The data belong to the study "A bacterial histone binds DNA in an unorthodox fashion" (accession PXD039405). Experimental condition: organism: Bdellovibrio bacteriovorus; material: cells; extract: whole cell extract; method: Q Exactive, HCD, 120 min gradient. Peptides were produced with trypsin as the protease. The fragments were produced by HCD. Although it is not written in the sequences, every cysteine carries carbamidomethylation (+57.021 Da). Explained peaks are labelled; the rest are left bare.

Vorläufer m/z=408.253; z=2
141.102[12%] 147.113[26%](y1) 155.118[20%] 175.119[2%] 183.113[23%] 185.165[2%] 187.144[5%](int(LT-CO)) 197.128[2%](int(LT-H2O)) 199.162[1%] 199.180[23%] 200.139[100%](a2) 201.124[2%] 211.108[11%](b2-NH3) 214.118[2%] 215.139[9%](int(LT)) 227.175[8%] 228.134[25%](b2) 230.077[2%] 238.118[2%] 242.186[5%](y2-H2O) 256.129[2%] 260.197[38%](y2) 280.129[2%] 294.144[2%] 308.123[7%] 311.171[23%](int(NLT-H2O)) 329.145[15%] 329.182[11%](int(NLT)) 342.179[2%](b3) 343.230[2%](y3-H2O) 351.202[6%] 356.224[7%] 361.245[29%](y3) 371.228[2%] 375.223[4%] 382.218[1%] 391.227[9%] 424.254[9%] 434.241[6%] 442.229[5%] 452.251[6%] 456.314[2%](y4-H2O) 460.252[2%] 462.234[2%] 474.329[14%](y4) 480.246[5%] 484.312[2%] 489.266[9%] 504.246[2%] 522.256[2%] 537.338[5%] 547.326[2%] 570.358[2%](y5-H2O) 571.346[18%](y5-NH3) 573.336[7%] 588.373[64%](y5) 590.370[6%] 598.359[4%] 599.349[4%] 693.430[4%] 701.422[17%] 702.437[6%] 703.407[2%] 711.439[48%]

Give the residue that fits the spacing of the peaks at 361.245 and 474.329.
Gap 113.084: leucine or isoleucine (L/I), residue mass 113.084.

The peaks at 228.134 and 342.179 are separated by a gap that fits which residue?
Gap 114.045: asparagine (N), residue mass 114.043.

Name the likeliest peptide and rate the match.
NINLTLK (confidence 99%)

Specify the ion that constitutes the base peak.
m/z 200.139 is due to a2, that is, the first 2 residues (NI), charge 1+, minus CO.